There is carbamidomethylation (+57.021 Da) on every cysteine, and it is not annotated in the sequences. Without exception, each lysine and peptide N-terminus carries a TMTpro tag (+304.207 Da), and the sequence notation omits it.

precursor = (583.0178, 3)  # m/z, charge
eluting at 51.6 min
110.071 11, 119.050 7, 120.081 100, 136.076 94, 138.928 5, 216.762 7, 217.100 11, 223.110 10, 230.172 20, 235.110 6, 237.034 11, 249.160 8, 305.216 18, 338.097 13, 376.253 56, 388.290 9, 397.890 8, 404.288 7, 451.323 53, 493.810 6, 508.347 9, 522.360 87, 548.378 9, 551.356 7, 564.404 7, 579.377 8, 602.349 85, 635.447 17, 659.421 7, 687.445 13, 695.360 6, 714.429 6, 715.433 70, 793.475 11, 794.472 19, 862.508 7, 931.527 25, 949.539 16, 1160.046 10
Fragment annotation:
451.323: y1
522.360: y2
635.447: y3
376.253: b1
602.349: b3
715.433: b4
862.508: b5
949.539: b6
931.527: b6-H2O
687.445: a4
217.100: internal FS-H2O
235.110: internal FS
120.081: imm(F)
136.076: imm(Y)
305.216: tag ion
Rank 1: APELFSYIAK
Reliability: 99%
Runners-up: -
PTMs: only the fixed ones
Theoretical neutral mass: 1746.0213 Da
Precursor error: +5.9 ppm
Backbone bonds with an ion: 8 of 9
Taxon: Mus musculus
Observed mass: 1746.032 Da
Order not fixed by the main ion series: P2-E3

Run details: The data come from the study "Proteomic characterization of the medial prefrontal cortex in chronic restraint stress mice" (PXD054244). The biological material was derived from Mus musculus. The sample: material: medial prefrontal cortex. enzyme=trypsin. Instrument | Orbitrap Fusion Lumos.